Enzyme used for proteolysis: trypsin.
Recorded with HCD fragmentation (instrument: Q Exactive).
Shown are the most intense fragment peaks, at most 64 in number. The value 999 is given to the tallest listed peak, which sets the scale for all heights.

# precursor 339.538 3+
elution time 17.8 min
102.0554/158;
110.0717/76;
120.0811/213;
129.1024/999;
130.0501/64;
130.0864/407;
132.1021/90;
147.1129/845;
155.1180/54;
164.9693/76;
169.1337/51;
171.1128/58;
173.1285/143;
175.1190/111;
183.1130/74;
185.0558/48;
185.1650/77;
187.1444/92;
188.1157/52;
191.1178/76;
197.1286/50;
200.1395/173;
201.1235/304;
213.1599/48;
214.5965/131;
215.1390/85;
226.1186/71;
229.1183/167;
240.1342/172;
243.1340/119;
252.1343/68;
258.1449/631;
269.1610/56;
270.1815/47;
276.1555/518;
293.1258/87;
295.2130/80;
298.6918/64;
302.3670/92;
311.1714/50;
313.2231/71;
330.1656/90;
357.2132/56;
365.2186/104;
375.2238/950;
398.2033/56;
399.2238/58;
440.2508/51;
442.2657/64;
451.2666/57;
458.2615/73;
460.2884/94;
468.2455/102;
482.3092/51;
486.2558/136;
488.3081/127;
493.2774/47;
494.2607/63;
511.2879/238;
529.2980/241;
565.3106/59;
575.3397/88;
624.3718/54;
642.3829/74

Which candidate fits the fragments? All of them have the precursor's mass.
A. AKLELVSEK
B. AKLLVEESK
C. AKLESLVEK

C, which is AKLESLVEK. b and y ions matched to peaks: 6 for A, 3 for B and 11 for C.

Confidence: 99%
What each peak is: 129.1024: y1-H2O, 375.2238: y3, 147.1129: y1, 258.1449: y2-H2O, 276.1555: y2, 130.0864: y1-NH3, 201.1235: internal-SL, 529.2980: b5, 511.2879: b5-H2O, 200.1395: b2, 229.1183: internal-VE, 102.0554: immonium E, 173.1285: internal-SL-CO, 488.3081: y4, 243.1340: internal-LE, 330.1656: internal-LES, 575.3397: y5, 215.1390: internal-LE-CO, 295.2130: b3-H2O, 185.1650: internal-LV-CO, 183.1130: b2-NH3, 642.3829: b6, 458.2615: internal-KLES, 313.2231: b3, 442.2657: b4, 357.2132: y3-H2O, 624.3718: b6-H2O, 188.1157: y3 2+, 213.1599: internal-LV